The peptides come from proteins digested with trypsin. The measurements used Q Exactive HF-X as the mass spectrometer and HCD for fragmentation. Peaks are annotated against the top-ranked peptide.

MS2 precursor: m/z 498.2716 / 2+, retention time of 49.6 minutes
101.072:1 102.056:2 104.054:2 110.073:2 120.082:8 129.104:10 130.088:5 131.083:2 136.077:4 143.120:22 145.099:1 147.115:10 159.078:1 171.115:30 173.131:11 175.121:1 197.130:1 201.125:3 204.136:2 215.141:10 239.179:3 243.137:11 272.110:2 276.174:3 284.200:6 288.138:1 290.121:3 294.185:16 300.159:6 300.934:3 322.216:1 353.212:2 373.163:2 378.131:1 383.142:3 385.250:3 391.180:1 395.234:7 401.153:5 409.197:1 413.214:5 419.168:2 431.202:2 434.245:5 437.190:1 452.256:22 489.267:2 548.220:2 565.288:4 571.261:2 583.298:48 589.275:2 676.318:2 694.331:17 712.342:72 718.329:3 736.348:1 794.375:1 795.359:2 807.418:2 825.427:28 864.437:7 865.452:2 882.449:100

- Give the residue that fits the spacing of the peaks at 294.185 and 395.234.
  The gap amounts to 101.049; the matching residue is threonine (T) at residue mass 101.048.

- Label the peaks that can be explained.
  147.115 is y1 +K, 294.185 is y2 +F, 395.234 is y3 +T, 452.256 is y4 +G, 583.298 is y5 +M, 712.342 is y6 +E, 825.427 is y7 +I, 413.214 is y7++, 882.449 is y8 +G, 171.115 is b2 +LG, 284.200 is b3 +I, 129.104 is y1-H2O, 130.088 is y1-NH3, 276.174 is y2-H2O, 434.245 is y4-H2O, 565.288 is y5-H2O, 694.331 is y6-H2O, 807.418 is y7-H2O, 864.437 is y8-H2O, 143.120 is a2, 489.267 is precursor-H2O++, 131.083 is int(GT-CO), 159.078 is int(GT), 215.141 is int(IE-CO), 243.137 is int(IE), 272.110 is int(MGT-H2O), 290.121 is int(MGT), 300.159 is int(GIE), 431.202 is int(GIEM), 437.190 is int(MGTF), 102.056 is E immonium, 104.054 is M immonium, 120.082 is F immonium

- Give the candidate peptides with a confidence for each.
  LGIEMGTFK
Conf.: 0.99

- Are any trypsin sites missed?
  Missed cleavages: none.

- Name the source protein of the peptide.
  RsmF rRNA methyltransferase first C-terminal domain-containing protein (KII88_07430, A0AB35G068, Leuconostoc gelidum), residues 381 to 389 (shared; other genes: 2).

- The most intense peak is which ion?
  The identity of the m/z 882.449 peak is y8: the last 8 residues (GIEMGTFK), charge 1+.

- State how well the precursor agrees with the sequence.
  The mass error is +12.9 ppm, as the calculated m/z is 498.2652.